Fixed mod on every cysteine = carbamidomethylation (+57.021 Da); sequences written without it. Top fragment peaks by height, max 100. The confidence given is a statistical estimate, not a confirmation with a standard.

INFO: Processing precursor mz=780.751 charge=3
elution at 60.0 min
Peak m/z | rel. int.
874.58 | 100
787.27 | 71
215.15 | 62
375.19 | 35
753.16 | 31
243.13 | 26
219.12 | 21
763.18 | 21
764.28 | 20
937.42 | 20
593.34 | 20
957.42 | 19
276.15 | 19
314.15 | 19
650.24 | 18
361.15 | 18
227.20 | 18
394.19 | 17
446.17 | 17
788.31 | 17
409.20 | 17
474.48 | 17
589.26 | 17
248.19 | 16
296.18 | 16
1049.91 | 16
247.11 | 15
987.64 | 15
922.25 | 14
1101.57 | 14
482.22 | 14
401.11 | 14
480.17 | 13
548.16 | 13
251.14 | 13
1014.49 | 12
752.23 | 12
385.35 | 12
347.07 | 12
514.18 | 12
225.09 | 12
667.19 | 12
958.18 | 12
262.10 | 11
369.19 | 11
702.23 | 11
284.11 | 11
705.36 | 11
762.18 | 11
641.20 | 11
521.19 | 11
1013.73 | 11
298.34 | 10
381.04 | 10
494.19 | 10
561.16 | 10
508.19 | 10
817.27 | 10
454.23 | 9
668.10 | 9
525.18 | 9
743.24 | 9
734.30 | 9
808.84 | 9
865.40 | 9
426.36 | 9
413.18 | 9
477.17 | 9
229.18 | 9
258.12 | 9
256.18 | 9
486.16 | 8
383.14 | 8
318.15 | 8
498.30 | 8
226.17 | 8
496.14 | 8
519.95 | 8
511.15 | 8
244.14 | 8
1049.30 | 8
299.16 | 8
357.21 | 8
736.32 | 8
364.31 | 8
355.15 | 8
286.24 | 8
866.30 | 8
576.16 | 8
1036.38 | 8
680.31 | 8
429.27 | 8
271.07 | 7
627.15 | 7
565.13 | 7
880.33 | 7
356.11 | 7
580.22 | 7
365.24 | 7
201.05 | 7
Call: EIALAILLHTDSYLPEGELDK
P(correct): 0.99
Modified residues: none; Formula: C106H170N24O35; Calculated mass: 2339.2260 Da; Share of listed intensity explained: 27%; Bond coverage: 10 of 20; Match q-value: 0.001; Protein: Putative phosphohydrolase YueE (yueE, O32098)
Labelled peaks: 262.10 [y2 +DK] | 375.19 [y3 +L] | 561.16 [y5 +GE] | 787.27 [y7 +PE] | 752.23 [y13(2+)] | 808.84 [y14(2+) +L] | 865.40 [y15(2+) +L] | 922.25 [y16(2+) +I] | 243.13 [b2 +EI] | 314.15 [b3 +A] | 498.30 [b5 +LA] | 357.21 [y3-18] | 225.09 [b2-18] | 296.18 [b3-18] | 409.20 [b4-18] | 593.34 [b6-18] | 215.15 [a2] | 286.24 [a3] | 788.31 [y7+i]

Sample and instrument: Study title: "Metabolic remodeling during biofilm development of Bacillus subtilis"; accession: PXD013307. The sample was sourced from Bacillus subtilis subsp. subtilis NCIB 3610 = ATCC 6051 = DSM 10. The enzyme used for digestion was trypsin. Note that fragmentation was by HCD. Fragment tolerance: 0.5 m/z.